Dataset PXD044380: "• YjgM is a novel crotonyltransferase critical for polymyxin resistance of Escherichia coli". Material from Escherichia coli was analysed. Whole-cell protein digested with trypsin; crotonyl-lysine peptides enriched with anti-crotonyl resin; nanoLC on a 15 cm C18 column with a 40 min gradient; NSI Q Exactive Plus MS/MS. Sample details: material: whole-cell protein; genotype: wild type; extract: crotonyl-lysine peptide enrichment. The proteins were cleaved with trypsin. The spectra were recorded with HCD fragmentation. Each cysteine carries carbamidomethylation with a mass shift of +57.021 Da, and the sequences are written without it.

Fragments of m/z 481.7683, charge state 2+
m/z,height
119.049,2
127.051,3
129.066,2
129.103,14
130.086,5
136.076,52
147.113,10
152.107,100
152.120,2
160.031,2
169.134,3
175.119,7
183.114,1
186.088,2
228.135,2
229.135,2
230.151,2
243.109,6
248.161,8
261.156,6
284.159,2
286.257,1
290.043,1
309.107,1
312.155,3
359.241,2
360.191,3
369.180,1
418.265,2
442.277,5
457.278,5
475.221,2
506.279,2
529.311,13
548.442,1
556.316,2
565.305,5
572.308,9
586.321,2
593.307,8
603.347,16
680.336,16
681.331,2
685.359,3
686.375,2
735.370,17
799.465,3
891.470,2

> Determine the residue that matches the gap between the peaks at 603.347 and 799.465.
Taking the difference yields 196.118, in agreement with lysine (K) with crotonylation, residue mass 196.121.

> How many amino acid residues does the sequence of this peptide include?
It has 8 residues.

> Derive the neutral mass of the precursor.
961.522 Da. Working: subtract the proton mass 1.00728 from the m/z, then multiply by 2.

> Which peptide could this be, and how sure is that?
#1 YK[+68.0262]NAGITK (99%)

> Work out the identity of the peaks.
136.08 (imm Y); 603.35 (y6+); 129.10 (y1-H2O+); 147.11 (y1+); 248.16 (y2+); 243.11 (int(NAG)); 130.09 (y1-NH3+); 360.19 (b2+); 799.47 (y7+); 418.27 (y4+); 586.32 (y6-NH3+); 230.15 (y2-H2O+)

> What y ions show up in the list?
y1, y2, y4, y6 and y7.

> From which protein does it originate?
Adenine phosphoribosyltransferase (apt, P69503), residues 52 to 59.

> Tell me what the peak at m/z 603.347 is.
m/z 603.347 is assigned as y6+, that is, the last 6 residues (NAGITK), charge 1+.